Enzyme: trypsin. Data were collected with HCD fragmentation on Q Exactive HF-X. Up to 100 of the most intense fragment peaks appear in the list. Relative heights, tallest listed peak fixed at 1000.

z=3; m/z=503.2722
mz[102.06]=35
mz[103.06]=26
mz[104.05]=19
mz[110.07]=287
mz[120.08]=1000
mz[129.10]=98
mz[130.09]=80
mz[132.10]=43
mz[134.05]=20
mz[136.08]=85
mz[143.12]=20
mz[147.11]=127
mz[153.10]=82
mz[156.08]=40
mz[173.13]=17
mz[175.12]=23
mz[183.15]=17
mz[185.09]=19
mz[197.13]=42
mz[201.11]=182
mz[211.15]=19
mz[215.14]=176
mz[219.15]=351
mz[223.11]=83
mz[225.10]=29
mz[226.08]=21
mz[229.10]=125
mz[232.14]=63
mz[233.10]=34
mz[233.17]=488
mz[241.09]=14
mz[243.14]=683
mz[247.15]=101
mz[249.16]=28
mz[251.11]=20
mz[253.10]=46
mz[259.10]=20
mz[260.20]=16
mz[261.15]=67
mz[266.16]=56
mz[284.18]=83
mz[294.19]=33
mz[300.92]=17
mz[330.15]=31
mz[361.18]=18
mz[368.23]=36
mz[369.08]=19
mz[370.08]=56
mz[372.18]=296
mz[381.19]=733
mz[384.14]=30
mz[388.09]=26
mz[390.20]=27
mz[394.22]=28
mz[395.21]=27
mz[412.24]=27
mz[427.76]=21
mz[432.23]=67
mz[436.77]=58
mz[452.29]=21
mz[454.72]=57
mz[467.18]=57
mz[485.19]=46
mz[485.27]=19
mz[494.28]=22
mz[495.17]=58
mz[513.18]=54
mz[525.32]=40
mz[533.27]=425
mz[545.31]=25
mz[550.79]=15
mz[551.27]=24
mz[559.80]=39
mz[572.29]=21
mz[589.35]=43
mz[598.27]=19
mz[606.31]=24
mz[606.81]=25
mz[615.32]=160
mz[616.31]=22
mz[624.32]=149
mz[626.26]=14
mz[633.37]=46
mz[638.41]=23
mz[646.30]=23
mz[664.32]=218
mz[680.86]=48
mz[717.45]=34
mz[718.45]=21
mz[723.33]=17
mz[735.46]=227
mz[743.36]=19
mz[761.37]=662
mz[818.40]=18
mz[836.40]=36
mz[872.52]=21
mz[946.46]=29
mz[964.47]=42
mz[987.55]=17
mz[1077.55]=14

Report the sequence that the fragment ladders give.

The precursor sits at m/z 503.2722 with charge 3+, so the neutral mass is 1506.795 Da.

Take water plus a proton (19.018) as the start and read the y series from the C-terminus:
y1 147.11: +128.09 = K
y2 284.18: +137.07 = H
y3 412.24: +128.06 = Q
y4 525.32: +113.08 = L/I
y5 638.41: +113.09 = L/I
y6 735.46: +97.05 = P
y7 872.52: +137.06 = H
y8 987.55: +115.03 = D
Difference between MH+ and the last y ion: 520.25 = an unassigned stretch

Together the steps give (520.25 Da)DHPLLQHK, with each open stretch written as its mass. L is written for L/I.

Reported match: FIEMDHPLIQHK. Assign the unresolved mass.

The gap of 520.25 is FIEM, calculated 520.236.
The peptide's calculated mass is 1506.765 Da.

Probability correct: 90%
Explained peaks:
ion	m/z
immonium F	120.08
a2	233.17
immonium H	110.07
y6	735.46
y10-H2O++	615.32
y10++	624.32
y1	147.11
y1-H2O	129.10
y2	284.18
y1-NH3	130.09
y7++	436.77
y2-H2O	266.16
EMDH internal	513.18
y11++	680.86
PLIQH internal	589.35
y4	525.32
y9++	559.80
y6++	368.23
immonium E	102.06
MDH internal	384.14
y3-H2O	394.22
y3	412.24
y3-NH3	395.21
y5	638.41
y8++	494.28
y7	872.52
PLIQ internal	452.29
immonium M	104.05
y8	987.55
y9-H2O++	550.79
Probable co-eluting peptide: VFPMTAEGR, 2+, precursor 504.26. Ions: y1 175.12, y2 232.14, b2 247.15, y4 432.23, y5 533.27, y6 664.32, y7 761.37